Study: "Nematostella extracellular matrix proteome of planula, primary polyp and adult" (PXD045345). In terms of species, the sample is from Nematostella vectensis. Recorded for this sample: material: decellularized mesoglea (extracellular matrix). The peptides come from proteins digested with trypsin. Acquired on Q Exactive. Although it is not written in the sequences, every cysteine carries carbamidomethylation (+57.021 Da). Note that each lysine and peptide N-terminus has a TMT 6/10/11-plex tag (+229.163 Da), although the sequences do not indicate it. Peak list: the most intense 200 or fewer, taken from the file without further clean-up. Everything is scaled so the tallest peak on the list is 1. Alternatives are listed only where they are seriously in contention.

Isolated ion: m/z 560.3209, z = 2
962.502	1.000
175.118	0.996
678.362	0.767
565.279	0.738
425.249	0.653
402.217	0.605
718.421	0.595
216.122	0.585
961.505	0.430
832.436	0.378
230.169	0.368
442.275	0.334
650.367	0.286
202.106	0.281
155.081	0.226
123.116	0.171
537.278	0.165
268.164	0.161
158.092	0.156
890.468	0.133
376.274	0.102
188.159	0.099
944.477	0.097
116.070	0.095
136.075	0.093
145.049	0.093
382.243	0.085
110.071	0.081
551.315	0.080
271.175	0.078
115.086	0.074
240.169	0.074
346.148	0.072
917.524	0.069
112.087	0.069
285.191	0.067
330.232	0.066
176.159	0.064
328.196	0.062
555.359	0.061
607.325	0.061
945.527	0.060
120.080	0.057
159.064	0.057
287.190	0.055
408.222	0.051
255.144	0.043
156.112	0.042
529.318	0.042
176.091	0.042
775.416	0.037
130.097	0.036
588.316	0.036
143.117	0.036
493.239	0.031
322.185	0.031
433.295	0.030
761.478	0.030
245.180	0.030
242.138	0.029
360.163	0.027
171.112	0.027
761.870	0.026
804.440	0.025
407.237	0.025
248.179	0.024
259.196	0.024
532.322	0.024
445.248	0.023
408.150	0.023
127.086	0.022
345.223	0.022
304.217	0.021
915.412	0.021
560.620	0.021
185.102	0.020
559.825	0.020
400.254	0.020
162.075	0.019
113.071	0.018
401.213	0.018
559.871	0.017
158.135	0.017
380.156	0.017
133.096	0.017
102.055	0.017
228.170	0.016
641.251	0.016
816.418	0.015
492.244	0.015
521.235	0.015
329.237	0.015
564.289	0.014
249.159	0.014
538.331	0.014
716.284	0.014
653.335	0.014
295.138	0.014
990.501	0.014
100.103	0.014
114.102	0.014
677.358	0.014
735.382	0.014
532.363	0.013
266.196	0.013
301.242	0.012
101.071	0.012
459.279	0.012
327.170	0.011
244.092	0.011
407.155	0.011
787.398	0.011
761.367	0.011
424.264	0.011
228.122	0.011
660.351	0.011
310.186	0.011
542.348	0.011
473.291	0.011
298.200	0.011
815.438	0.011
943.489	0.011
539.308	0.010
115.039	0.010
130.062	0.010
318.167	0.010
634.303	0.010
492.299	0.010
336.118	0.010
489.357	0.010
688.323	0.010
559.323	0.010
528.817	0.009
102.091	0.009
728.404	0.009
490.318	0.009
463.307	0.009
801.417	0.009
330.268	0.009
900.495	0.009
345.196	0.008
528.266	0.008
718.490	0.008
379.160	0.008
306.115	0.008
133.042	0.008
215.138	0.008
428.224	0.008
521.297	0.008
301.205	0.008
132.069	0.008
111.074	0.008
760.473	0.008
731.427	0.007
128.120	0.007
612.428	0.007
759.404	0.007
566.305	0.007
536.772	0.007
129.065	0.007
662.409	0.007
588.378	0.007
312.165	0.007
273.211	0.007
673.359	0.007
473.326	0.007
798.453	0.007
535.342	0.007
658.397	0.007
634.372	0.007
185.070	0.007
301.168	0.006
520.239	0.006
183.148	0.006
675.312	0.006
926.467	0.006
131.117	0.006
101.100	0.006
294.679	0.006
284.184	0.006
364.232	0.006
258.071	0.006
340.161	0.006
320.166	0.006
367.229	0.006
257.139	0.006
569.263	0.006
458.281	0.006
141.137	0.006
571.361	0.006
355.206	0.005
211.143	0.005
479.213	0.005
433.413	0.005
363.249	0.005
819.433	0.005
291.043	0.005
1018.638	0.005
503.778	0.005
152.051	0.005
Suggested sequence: GDYIPGIR
Confidence: 0.99
Modifications: only the fixed ones
Molecular formula: C48[13C]4H83N12[15N]O14
Calculated monoisotopic mass: 1118.6287 Da
Precursor mass error: -1.3 ppm
Backbone bonds with an ion: 7 of 7
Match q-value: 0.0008
Species: Nematostella vectensis
Annotated peaks: 112.087 (imm. R-NH3), 127.086 (PG-CO internal), 136.075 (imm. Y), 143.117 (GI-CO internal), 155.081 (PG internal), 158.092 (y1-NH3), 171.112 (GI internal), 175.118 (y1), 183.148 (IP-CO internal), 211.143 (IP internal), 230.169 (whole tag), 259.196 (a1), 268.164 (IPG internal), 271.175 (y2-NH3), 287.190 (b1), 328.196 (y3-NH3), 345.223 (y3), 402.217 (b2), 408.222 (y7-H2O++), 424.264 (y4-H2O), 425.249 (y4-NH3), 442.275 (y4), 538.331 (y5-NH3), 551.315 (precursor-H2O++), 555.359 (y5), 565.279 (b3), 650.367 (a4), 660.351 (b4-H2O), 678.362 (b4), 718.421 (y6), 775.416 (b5), 804.440 (a6), 815.438 (y7-H2O), 816.418 (y7-NH3), 832.436 (b6), 917.524 (a7), 945.527 (b7)